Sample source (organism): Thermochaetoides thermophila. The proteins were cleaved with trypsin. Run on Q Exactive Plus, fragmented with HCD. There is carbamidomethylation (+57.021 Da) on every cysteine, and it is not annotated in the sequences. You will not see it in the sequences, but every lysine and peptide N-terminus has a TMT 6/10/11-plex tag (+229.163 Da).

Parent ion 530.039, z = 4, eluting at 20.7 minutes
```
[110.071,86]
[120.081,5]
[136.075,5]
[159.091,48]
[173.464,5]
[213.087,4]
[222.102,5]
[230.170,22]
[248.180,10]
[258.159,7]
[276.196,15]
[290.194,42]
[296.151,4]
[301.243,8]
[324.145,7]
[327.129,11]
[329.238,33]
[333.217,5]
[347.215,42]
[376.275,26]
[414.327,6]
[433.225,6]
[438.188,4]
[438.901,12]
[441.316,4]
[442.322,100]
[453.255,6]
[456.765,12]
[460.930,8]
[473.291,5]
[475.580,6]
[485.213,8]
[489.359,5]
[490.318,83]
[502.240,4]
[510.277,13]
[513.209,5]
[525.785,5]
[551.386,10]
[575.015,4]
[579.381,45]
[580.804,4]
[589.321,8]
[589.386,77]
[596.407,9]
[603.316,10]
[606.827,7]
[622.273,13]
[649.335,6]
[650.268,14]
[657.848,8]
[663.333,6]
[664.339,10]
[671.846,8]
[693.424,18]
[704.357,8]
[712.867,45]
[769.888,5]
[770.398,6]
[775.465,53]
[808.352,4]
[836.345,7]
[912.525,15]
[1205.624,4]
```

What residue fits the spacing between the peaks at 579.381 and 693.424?
With a residue mass of 114.043, asparagine (N) matches the gap of 114.043.

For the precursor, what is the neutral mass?
In daltons, 2116.127, from (m/z − 1.00728) × 4.

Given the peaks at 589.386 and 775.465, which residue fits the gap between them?
Taking the difference yields 186.079, in agreement with tryptophan (W), residue mass 186.079.

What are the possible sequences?
VLHNPN(deam)NWHWVNK
Confidence: 98%

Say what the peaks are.
immonium H at 110.07, immonium W at 159.09, int. PN(deam) at 213.09, whole tag at 230.17, b3^2 at 290.19, int. WH-CO at 296.15, a1 at 301.24, int. WH at 324.15, int. NPN(deam) at 327.13, b1 at 329.24, b4^2 at 347.22, y1 at 376.28, a2 at 414.33, int. NWH at 438.19, b2 at 442.32, b6^2 at 453.26, y5^2 at 456.77, y2-NH3 at 473.29, y9^3 at 475.58, y2 at 490.32, b7^2 at 510.28, int. PN(deam)NW at 513.21, parent-NH3^4 at 525.79, a3 at 551.39, b3 at 579.38, y3 at 589.39, b8^2 at 603.32, y7^2 at 606.83, int. PN(deam)NWH at 650.27, b9-NH3^2 at 663.33, y8^2 at 664.34, b9^2 at 671.85, b4 at 693.42, y9-NH3^2 at 704.36, y9^2 at 712.87, y10^2 at 769.89, y4 at 775.47, int. PN(deam)NWHW at 836.35, y5 at 912.53, b8 at 1205.62

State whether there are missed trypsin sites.
No, none.

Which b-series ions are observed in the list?
b1, b2, b3, b4, b6, b7, b8 and b9.

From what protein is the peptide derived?
Putative chaperone binding protein (CTHT_0043630, G0S8W2, Chaetomium thermophilum), residues 2 to 14.